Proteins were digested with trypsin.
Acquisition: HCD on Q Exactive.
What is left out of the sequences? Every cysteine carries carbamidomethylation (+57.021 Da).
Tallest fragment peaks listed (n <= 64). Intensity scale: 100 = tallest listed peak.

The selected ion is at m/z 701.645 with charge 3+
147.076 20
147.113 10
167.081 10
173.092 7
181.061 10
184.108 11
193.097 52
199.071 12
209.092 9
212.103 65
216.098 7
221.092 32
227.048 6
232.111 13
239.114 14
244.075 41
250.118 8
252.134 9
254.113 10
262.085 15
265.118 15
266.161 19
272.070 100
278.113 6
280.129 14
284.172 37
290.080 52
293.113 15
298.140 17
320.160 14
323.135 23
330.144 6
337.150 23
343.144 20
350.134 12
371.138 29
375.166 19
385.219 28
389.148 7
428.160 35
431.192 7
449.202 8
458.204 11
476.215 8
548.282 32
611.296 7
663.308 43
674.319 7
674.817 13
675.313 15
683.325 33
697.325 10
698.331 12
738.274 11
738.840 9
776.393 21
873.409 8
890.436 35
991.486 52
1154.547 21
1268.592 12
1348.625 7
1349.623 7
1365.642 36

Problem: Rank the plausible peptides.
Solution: ECVGYEPNYTNIDYTHK 99%

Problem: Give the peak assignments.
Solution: b(2)-H2O 272.070; internal PN 212.103; internal GY-CO 193.097; b(2) 290.080; y(8) 991.486; y(5) 663.308; y(2) 284.172; y(11) 1365.642; y(7) 890.436; b(4)-H2O 428.160; y(11) 2+ 683.325; y(4) 548.282; internal GY 221.092; b(3)-H2O 371.138; y(3) 385.219; y(9) 1154.547; y(6) 776.393; y(2)-H2O 266.161; internal PNY 375.166; internal YE 293.113; internal YT 265.118; y(11)-NH3 2+ isotope 675.313; a(2) 262.085; internal VGY 320.160; internal TH 239.114; y(11)-NH3 2+ 674.817; y(10) 1268.592; internal GYE 350.134; b(6) 738.274; y(3)-H2O 2+ 184.108; y(1) 147.113; y(12)-H2O 2+ 738.840; internal VGYE 449.202; y(7)-NH3 873.409; internal NY-CO 250.118; internal PNYT 476.215; internal TN 216.098; y(11)-NH3 isotope 1349.623; y(11)-NH3 1348.625; y(11)-H2O 2+ 674.319; b(3) 389.148; internal NY 278.113